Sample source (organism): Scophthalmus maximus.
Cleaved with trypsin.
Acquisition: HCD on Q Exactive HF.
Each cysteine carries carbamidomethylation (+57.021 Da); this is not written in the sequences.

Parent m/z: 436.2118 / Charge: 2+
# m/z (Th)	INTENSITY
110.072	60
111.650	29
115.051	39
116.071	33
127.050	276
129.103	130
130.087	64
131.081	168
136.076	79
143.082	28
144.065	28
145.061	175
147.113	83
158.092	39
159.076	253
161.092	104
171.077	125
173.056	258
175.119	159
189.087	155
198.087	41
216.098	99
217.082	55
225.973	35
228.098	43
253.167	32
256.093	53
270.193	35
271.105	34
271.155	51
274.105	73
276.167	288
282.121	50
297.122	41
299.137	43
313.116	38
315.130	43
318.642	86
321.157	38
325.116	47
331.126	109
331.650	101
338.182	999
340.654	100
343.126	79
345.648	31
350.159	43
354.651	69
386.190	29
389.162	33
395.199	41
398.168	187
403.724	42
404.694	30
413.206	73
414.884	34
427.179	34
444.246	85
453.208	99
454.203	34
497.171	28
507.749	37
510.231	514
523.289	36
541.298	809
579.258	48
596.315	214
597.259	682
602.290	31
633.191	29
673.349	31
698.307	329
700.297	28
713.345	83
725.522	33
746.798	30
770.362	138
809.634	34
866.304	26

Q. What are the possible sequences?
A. TGGDPPAEK
Confidence in the match: very strong

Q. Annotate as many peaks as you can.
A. y1-H2O 129.10, y1-NH3 130.09, a2 131.08, y1 147.11, b2 159.08, b3-H2O 198.09, b3 216.10, y5++ 271.16, b4-H2O 313.12, b4 331.13, y4 444.25, y5-H2O 523.29, y5 541.30, y7 713.35, y8 770.36
Likely interfering peptide: GDTSGDYR, 2+, precursor 435.68. Ions: b2 173.06, y1 175.12, b3 274.11, y2 338.18, y3 453.21, y4 510.23, y5 597.26, y6 698.31